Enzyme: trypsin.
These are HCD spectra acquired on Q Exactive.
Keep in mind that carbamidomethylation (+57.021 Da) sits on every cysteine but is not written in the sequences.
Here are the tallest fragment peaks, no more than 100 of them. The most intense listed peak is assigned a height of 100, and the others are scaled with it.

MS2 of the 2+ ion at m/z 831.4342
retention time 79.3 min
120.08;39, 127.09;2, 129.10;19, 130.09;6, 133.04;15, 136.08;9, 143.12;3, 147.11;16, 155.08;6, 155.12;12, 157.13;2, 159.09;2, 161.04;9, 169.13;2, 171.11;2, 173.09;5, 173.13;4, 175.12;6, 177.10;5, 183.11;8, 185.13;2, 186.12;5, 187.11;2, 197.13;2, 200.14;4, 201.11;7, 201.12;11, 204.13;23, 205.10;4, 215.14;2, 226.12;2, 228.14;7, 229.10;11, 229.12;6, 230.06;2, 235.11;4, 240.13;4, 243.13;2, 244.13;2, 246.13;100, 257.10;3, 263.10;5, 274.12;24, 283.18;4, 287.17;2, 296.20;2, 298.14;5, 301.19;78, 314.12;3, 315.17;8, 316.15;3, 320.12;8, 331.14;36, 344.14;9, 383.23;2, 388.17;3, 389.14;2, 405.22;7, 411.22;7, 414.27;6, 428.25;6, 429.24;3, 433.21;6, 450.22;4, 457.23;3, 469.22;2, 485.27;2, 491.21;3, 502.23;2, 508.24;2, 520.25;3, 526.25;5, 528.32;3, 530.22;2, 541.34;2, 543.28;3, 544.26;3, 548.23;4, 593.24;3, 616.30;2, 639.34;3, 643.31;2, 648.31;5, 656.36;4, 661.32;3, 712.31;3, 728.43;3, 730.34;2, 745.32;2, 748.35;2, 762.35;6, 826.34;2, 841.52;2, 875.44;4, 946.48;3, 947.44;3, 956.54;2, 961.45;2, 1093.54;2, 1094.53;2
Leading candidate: CLGFDLDLSLNIPGK (prob. 99%)
Precursor mass error: +2.6 ppm; Matched intensity: 70%; Cleavages seen: 10 of 14; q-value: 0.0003; Observed mass: 1660.854 Da; Order not shown by the fragments: C1-L2, F4-D5, D7-L8, S9-L10
Fragment assignments:
147.11,y1
204.13,y2
301.19,y3
414.27,y4
528.32,y5
728.43,y7
956.54,y9
274.12,b2
331.14,b3
593.24,b5
129.10,y1-18
130.09,y1-17
186.12,y2-18
187.11,y2-17
283.18,y3-18
133.04,a1
246.13,a2
127.09,PG-28 internal
143.12,LG-28 internal
155.08,PG internal
171.11,LG internal
173.13,LS-28 internal
177.10,GF-28 internal
183.11,LS-18 internal
200.14,LN-28 internal
201.12,LS internal
205.10,GF internal
228.14,LN internal
229.12,DL internal
235.11,FD-28 internal
263.10,FD internal
315.17,SLN internal
320.12,GFD internal
344.14,DLD internal
428.25,LSLN internal
433.21,LGFD internal
457.23,DLDL internal
491.21,FDLD internal
120.08,immonium F